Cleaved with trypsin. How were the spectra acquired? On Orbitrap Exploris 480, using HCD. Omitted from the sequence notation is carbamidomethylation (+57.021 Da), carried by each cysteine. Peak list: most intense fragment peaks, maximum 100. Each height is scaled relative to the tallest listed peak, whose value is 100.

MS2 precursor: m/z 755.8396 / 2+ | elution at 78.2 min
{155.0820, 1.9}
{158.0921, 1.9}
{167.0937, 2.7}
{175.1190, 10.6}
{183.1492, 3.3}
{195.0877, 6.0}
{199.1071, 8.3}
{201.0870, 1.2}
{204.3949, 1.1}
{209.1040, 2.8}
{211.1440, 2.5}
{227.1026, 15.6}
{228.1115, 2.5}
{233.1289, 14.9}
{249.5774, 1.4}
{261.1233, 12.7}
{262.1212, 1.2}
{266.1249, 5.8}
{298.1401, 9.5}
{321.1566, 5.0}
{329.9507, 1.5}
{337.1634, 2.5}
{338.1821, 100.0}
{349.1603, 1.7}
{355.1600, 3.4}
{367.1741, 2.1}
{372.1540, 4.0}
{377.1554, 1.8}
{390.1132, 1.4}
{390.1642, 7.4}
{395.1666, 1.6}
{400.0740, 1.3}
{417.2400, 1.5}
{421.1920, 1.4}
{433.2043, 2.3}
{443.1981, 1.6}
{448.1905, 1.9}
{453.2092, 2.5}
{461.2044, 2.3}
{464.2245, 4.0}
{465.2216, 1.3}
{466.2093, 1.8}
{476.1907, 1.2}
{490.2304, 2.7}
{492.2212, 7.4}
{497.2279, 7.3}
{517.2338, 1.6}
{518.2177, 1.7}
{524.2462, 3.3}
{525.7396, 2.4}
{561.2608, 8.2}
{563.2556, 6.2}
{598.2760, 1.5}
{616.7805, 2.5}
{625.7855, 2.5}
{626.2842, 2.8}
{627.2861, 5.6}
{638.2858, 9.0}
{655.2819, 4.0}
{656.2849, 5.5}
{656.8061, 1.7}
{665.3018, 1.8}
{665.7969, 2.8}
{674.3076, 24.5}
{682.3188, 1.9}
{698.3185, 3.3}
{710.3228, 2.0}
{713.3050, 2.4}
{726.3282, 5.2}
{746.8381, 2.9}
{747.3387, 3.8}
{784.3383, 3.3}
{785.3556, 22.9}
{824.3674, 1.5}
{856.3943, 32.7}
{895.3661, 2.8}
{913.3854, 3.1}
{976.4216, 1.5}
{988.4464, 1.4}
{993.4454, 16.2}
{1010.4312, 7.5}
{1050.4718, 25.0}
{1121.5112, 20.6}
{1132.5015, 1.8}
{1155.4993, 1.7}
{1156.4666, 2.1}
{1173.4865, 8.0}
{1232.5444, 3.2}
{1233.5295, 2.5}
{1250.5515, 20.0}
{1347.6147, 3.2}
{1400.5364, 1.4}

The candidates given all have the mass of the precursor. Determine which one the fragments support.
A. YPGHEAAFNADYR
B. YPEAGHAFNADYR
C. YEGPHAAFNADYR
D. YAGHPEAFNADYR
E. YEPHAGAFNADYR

The peptide is YPEAGHAFNADYR (B). Matched b and y ions by option: 16 for A, 24 for B, 13 for C, 12 for D and 15 for E.

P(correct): 99%
Ions assigned: 158.0921: y1-NH3+; 167.0937: internal GH-CO; 175.1190: y1+; 195.0877: internal GH; 199.1071: internal PE-CO; 201.0870: internal EA; 209.1040: internal HA; 227.1026: internal PE; 233.1289: a2+; 261.1233: b2+; 266.1249: internal AGH; 298.1401: internal PEA; 321.1566: y2-NH3+; 337.1634: internal AGHA; 338.1821: y2+; 355.1600: internal PEAG; 372.1540: b3-H2O+; 390.1642: b3+; 395.1666: internal EAGH; 433.2043: a4+; 443.1981: b4-H2O+; 453.2092: y3+; 461.2044: b4+; 490.2304: a5+; 492.2212: internal PEAGH; 497.2279: y8++; 517.2338: y9-NH3++; 518.2177: b5+; 524.2462: y4+; 525.7396: y9++; 561.2608: y10++; 563.2556: internal PEAGHA; 616.7805: y11-H2O++; 625.7855: y11++; 626.2842: y11++ isotope; 627.2861: a6+; 638.2858: y5+; 655.2819: b6+; 665.3018: y12-H2O++; 665.7969: y12-NH3++; 674.3076: y12++; 726.3282: b7+; 746.8381: precursor-H2O++; 747.3387: precursor-H2O++ isotope; 785.3556: y6+; 856.3943: y7+; 976.4216: y8-NH3+; 993.4454: y8+; 1050.4718: y9+; 1121.5112: y10+; 1155.4993: b11-H2O+; 1156.4666: b11-NH3+; 1173.4865: b11+; 1232.5444: y11-H2O+; 1233.5295: y11-NH3+; 1250.5515: y11+; 1347.6147: y12+